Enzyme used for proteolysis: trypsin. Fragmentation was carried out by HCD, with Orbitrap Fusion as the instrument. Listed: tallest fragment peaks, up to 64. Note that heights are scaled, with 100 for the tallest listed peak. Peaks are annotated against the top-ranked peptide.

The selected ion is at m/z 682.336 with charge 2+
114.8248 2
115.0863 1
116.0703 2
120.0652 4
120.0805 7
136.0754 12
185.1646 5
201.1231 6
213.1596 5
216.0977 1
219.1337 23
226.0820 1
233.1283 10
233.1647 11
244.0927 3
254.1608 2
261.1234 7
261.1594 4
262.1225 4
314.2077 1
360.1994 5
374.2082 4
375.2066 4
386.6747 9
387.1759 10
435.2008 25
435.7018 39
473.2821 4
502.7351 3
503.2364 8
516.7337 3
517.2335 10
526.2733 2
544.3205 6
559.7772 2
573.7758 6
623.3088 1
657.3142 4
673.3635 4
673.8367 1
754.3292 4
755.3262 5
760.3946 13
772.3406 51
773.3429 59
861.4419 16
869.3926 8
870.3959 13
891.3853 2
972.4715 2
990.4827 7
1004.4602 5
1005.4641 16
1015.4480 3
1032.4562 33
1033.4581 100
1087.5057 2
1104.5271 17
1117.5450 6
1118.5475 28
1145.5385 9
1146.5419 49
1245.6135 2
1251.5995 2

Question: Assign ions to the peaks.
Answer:
| m/z | ion |
|---|---|
| 772.3406 | b(7) |
| 1032.4562 | b(9) |
| 435.2008 | b(8)^2 |
| 219.1337 | y(2) |
| 136.0754 | Y immonium |
| 386.6747 | b(7)^2 |
| 1145.5385 | b(10) |
| 869.3926 | b(8) |
| 201.1231 | y(2)-H2O |
| 1117.5450 | a(10) |
| 1004.4602 | a(9) |
| 120.0652 | y(1) |
| 657.3142 | b(6) |
| 374.2082 | internal-PYI |
| 754.3292 | b(7)-H2O |
| 516.7337 | b(9)^2 |
| 254.1608 | b(2) |
| 526.2733 | b(5) |
| 314.2077 | y(3)-H2O |

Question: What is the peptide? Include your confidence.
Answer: RPASNMDPYIVT
Probability: 0.99

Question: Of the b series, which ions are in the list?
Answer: b2, b5, b6, b7, b8, b9 and b10.